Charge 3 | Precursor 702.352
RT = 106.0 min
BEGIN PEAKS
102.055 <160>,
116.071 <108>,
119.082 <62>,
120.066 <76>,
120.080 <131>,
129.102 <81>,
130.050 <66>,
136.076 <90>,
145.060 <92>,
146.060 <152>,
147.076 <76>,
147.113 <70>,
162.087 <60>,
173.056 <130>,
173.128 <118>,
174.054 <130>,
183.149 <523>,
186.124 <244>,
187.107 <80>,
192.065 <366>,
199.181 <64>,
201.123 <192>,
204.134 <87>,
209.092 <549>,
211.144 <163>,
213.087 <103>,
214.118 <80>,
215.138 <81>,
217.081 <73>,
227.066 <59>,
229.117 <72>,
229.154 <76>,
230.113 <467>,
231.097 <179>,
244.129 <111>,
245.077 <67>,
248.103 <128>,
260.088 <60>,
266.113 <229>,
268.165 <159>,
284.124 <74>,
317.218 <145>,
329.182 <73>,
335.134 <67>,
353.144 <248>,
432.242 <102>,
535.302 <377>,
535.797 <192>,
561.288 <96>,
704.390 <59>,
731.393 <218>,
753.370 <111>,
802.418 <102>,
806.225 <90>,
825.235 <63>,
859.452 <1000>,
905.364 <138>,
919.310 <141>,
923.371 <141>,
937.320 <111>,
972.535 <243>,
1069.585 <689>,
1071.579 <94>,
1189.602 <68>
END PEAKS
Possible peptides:
  TQSAFSEDGLPIGAGLEDLGK | 0.99
Share of listed intensity explained: 58% | From protein: NIF system FeS cluster assembly NifU N-terminal domain-containing protein (GXM18_28790, A0ABX6JK37) | Location: 125-145 | Measured neutral mass: 2104.034 Da | Residues whose order the peaks leave open: T1-Q2, S3-G9, G13-A14, G15-L16
Matched peaks:
| m/z | ion |
|---|---|
| 102.055 | imm. E |
| 120.080 | imm. F |
| 129.102 | y1-H2O |
| 145.060 | int(DG-CO) |
| 147.113 | y1 |
| 173.056 | int(DG) |
| 183.149 | int(LP-CO) |
| 186.124 | y2-H2O |
| 187.107 | y2-NH3 |
| 201.123 | int(DL-CO) |
| 204.134 | y2 |
| 211.144 | int(LP) |
| 213.087 | b2-NH3 |
| 217.081 | int(SE) |
| 227.066 | int(ED-H2O) |
| 229.117 | int(DL) |
| 230.113 | b2 |
| 245.077 | int(ED) |
| 268.165 | int(GLP) |
| 317.218 | y3 |
| 432.242 | y4 |
| 535.302 | y11 2+ |
| 561.288 | y5 |
| 731.393 | y7 |
| 859.452 | y9 |
| 905.364 | b9-H2O |
| 923.371 | b9 |
| 972.535 | y10 |
| 1069.585 | y11 |

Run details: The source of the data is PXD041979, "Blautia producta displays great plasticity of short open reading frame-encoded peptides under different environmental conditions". The sample was obtained from Blautia producta ATCC 27340 = DSM 2950. Proteolysis: trypsin. The data were collected using HCD fragmentation.